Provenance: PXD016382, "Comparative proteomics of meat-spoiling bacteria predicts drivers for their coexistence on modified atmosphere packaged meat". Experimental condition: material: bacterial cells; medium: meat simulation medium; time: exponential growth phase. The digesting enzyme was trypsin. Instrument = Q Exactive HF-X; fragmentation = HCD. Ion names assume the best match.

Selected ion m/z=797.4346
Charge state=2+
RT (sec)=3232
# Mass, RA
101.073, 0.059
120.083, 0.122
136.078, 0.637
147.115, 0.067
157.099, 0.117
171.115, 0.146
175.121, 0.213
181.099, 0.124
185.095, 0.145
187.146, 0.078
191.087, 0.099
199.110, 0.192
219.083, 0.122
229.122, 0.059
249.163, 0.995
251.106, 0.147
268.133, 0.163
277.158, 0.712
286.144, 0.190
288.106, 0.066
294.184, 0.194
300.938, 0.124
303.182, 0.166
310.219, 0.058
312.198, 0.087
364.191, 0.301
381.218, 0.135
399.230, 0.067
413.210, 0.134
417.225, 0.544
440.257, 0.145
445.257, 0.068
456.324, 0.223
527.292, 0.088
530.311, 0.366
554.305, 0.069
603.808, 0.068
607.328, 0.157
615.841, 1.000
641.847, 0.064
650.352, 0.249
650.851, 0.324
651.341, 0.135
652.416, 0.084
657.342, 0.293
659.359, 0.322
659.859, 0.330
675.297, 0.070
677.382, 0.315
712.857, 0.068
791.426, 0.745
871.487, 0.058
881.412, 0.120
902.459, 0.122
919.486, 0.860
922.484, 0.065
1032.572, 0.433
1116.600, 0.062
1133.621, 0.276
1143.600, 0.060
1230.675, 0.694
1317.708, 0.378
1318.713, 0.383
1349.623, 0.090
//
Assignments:
mz,ion
615.841,y10++
249.163,a2
919.486,y7
791.426,y6
277.158,b2
1230.675,y10
136.078,Y immonium
417.225,y3
1032.572,y8
1318.713,y11 M+1
1317.708,y11
530.311,y4
659.859,y11++ M+1
650.851,y11-NH3++
659.359,y11++
677.382,y5
364.191,b3
1133.621,y9
650.352,y11-H2O++
175.121,y1
294.184,int PTL-H2O
199.110,int PT
286.144,int SPT
303.182,y2
268.133,int SPT-H2O
607.328,y10-NH3++
251.106,int YS
171.115,int PT-CO
440.257,int PTLQ
185.095,int SP
181.099,int PT-H2O
120.083,F immonium
902.459,y7-NH3
157.099,int SP-CO
312.198,int PTL
399.230,int SPTL
1116.600,y9-NH3
101.073,Q immonium
Match: LYSPTLQNFINQR
P(correct): 0.99
Modifications: none; Elemental formula: C72H112N20O21; Monoisotopic mass: 1592.8311 Da; Precursor mass error: +14.8 ppm; Intensity explained: 83%; Cleavages seen: 11 of 12; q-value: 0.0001; Observed mass: 1592.855 Da; Residues the ladder does not order: L1-Y2